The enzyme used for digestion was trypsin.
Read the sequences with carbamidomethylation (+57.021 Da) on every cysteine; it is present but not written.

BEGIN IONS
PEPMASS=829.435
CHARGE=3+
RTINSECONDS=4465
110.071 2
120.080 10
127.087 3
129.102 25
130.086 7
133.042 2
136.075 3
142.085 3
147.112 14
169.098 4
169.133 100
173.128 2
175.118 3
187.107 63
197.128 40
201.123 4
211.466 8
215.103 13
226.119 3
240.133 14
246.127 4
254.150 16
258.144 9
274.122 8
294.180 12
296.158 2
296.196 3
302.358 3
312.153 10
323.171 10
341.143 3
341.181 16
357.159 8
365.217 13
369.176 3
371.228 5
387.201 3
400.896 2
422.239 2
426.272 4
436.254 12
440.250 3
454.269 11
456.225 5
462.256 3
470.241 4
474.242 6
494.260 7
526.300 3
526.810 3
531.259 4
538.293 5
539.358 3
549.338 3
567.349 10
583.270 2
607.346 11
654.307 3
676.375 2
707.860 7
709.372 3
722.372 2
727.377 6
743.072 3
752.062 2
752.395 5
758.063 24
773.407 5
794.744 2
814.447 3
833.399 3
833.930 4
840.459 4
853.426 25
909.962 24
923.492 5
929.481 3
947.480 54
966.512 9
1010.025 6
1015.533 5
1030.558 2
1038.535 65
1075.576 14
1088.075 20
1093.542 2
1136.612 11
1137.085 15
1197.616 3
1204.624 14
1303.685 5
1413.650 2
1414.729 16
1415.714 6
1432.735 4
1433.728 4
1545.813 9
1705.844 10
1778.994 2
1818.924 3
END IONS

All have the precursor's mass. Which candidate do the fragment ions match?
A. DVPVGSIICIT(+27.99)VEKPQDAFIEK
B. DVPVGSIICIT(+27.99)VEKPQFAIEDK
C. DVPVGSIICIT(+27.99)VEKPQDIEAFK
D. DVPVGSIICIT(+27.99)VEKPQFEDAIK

Answer: C

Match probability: 0.90
Peaks accounted for: {"169.133": "int(VP-CO)", "1038.535": "y18++", "187.107": "a2", "947.480": "y8", "197.128": "int(VP)", "853.426": "y14++", "129.102": "y1-H2O", "909.962": "y15++", "758.063": "y20+++", "1088.075": "y19++", "341.181": "int(PVGS)", "254.150": "int(PVG)", "1414.729": "y12-H2O", "1075.576": "y9", "1204.624": "y10", "240.133": "int(EK-H2O)", "147.112": "y1", "365.217": "y3", "215.103": "b2", "294.180": "y2", "1136.612": "y20++", "454.269": "int(VEKP)", "607.346": "y5", "567.349": "int(PVGSII)", "1705.844": "y14", "312.153": "b3", "120.080": "imm. F", "258.144": "int(EK)", "966.512": "y16++", "1545.813": "y13", "274.122": "int(IC)", "494.260": "y4", "707.860": "y12-H2O++", "130.086": "y1-NH3", "1415.714": "y12-NH3", "474.242": "y8++", "1010.025": "y17++", "371.228": "int(GSII)", "1303.685": "y11", "773.407": "y13++", "538.293": "y9++", "1433.728": "y12 isotope", "1432.735": "y12", "246.127": "int(IC-CO)", "201.123": "int(SI)", "654.307": "int(PQDIEA)", "296.196": "int(VPV)", "1818.924": "y15", "226.119": "int(PQ)", "387.201": "int(IIC)", "833.399": "y7-NH3", "341.143": "int(PQD)", "929.481": "y8-H2O", "133.042": "imm. C(cam)", "173.128": "int(SI-CO)", "583.270": "int(PQDIE)", "722.372": "y6"}